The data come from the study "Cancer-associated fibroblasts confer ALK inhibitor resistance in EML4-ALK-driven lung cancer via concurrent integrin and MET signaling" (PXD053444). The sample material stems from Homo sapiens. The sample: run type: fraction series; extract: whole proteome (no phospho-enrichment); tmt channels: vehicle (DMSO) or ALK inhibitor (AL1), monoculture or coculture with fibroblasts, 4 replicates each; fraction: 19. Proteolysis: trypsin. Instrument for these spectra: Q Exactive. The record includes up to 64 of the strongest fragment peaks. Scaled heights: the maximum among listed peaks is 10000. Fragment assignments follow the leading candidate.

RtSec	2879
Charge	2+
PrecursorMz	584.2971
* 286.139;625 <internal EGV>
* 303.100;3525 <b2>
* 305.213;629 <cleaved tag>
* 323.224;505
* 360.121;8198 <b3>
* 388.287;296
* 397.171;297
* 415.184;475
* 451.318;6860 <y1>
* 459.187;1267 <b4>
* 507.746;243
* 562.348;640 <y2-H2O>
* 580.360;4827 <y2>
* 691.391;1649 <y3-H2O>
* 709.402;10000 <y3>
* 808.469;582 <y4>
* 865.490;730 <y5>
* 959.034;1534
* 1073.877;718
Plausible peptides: {"[Acetyl]-MEGVEEK[TMTpro]": "99%"}
Modifications: acetylation on the N-terminus and a TMTpro tag on K7
Chemical formula: C43[13C]7H83N9[15N]2O18S
Share of listed intensity explained: 91%
Bonds covered: 5 of 6
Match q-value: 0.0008
From protein: Large ribosomal subunit protein uL30 (RPL7, P18124)
Precursor neutral mass: 1166.580 Da